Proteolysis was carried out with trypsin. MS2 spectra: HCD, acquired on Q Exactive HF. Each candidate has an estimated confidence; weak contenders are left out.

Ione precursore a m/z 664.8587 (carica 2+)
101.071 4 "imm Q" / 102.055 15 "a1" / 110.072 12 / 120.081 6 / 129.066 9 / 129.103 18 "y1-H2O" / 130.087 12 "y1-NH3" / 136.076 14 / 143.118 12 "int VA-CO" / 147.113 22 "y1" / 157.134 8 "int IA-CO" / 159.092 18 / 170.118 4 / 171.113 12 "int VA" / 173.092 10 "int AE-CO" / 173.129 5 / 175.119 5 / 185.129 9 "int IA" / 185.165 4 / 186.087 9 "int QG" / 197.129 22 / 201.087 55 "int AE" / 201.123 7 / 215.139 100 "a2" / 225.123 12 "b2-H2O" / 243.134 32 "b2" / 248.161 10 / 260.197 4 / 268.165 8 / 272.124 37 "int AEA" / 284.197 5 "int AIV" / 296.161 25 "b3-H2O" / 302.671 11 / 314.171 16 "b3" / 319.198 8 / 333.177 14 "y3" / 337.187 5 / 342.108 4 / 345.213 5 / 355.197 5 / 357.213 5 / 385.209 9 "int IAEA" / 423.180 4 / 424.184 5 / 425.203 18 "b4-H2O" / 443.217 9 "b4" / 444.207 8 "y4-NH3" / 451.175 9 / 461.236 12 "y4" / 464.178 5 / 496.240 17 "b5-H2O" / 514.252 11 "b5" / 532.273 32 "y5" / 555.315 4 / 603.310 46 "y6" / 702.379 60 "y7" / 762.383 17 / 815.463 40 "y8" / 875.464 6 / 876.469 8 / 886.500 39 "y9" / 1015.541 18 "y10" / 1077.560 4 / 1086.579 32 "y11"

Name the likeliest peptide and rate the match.
EIAEAIVAAQGEK
Est. probability: 0.99